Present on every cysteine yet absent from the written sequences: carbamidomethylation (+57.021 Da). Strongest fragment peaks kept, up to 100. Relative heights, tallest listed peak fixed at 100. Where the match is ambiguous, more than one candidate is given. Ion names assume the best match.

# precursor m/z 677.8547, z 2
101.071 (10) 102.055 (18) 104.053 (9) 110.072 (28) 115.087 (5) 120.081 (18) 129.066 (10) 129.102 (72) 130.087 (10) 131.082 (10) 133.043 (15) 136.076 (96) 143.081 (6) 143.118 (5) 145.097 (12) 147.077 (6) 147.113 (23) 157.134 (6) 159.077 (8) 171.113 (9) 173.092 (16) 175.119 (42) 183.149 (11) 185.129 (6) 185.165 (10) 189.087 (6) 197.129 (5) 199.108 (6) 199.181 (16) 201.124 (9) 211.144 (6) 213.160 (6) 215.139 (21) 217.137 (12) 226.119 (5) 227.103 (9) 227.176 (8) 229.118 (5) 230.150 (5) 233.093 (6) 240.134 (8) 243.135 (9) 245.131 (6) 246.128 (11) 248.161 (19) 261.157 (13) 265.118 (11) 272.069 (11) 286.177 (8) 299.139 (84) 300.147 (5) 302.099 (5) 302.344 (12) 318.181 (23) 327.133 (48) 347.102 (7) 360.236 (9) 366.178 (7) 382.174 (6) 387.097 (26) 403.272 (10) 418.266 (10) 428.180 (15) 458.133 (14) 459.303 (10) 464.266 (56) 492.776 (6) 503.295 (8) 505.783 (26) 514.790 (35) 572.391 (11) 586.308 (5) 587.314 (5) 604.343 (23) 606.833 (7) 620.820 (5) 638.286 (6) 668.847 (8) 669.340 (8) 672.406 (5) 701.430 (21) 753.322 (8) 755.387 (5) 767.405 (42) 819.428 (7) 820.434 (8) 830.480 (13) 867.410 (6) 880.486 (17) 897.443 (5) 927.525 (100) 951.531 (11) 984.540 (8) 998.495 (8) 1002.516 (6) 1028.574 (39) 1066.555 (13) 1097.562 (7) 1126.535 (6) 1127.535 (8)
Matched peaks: [(102.055, "imm. E"), (136.076, "imm. Y"), (171.113, "TP-CO internal"), (175.119, "y1"), (185.165, "LV-CO internal"), (199.108, "TP internal"), (213.160, "LV internal"), (215.139, "EL-CO internal"), (227.103, "PE internal"), (243.135, "EL internal"), (265.118, "YT internal"), (299.139, "a2"), (327.133, "b2"), (360.236, "y3"), (428.180, "b3"), (459.303, "y4"), (464.266, "y8(2+)"), (505.783, "y9-H2O(2+)"), (514.790, "y9(2+)"), (572.391, "y5"), (587.314, "y10-H2O(2+)"), (668.847, "prec-H2O(2+)"), (669.340, "prec-NH3(2+)"), (701.430, "y6"), (830.480, "y7"), (927.525, "y8"), (1028.574, "y9")]
Candidate: YYTPEELVGKR
Posterior probability: 99%
Calculated mass: 1353.6929 Da | Intensity explained: 48% | Bonds covered: 8 of 10 | Measured neutral mass: 1353.695 Da
Probable second peptide in the scan: ECDALYTSLQR, 2+, precursor 678.32. Ions: y4 503.295, y5 604.343, y6 767.405, y7 880.486, y8 951.531, y9 1066.555

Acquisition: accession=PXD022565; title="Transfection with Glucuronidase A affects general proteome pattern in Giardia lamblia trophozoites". The sample analysed here came from Giardia duodenalis assemblage B. The sample: strain: WBC6; material: trophozoites; genotype: wild type (untransfected); medium: modified TYI-S-33. Proteins were subjected to digestion with trypsin. The spectra come from Q Exactive HF, and fragmentation was by HCD.